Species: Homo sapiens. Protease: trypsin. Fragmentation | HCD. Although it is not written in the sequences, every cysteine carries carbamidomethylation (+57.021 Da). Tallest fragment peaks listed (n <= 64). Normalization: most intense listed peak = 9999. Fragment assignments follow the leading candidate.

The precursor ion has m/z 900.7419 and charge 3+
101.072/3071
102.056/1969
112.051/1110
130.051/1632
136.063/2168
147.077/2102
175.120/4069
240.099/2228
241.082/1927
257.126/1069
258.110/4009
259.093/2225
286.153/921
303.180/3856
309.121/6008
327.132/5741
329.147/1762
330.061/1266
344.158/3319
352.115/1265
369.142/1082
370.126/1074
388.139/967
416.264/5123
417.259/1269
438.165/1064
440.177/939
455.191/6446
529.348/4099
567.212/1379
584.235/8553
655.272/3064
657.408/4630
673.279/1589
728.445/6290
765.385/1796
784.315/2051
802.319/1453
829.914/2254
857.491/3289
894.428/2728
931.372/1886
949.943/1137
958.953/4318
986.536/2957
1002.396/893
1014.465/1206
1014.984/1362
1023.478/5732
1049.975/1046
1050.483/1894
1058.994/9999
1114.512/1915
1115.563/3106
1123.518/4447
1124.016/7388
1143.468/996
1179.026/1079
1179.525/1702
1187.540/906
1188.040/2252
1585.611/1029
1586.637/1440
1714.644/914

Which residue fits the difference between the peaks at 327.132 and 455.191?
A gap of 128.059 fits glutamine (Q), residue mass 128.059.

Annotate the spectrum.
y1	175.12
y2	303.18
y3	416.26
y4	529.35
y5	657.41
y6	728.45
y7	857.49
y8	986.54
y12^2	765.39
y13^2	829.91
y14^2	894.43
y15^2	958.95
y16^2	1023.48
y17^2	1058.99
y18^2	1123.52
y19^2	1187.54
b3	327.13
b4	455.19
b5	584.24
b6	655.27
b7	784.32
y2-17	286.15
y15-18^2	949.94
y16-18^2	1014.47
y17-17^2	1050.48
y18-18^2	1114.51
y19-17^2	1179.03
b3-18	309.12
b4-17	438.17
b5-17	567.21
internal QE-18	240.10
internal EE-18	241.08
internal QQ	257.13
internal QE	258.11
internal EE	259.09
internal QEA	329.15
internal SQQ	344.16
internal EEE-18	370.13
internal EEE	388.14
imm. Q	101.07
imm. E	102.06
y18^2+i	1124.02
y19-17^2+i	1179.53
y19^2+i	1188.04

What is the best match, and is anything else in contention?
(pyro)-QSQQEAEEEEREEEEEAQIIQR
Posterior probability: 99%
Lower-ranked matches: none found

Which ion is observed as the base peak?
The ion y17^2 gives the peak at m/z 1058.994; it corresponds to the last 17 residues (AEEEEREEEEEAQIIQR), charge 2+.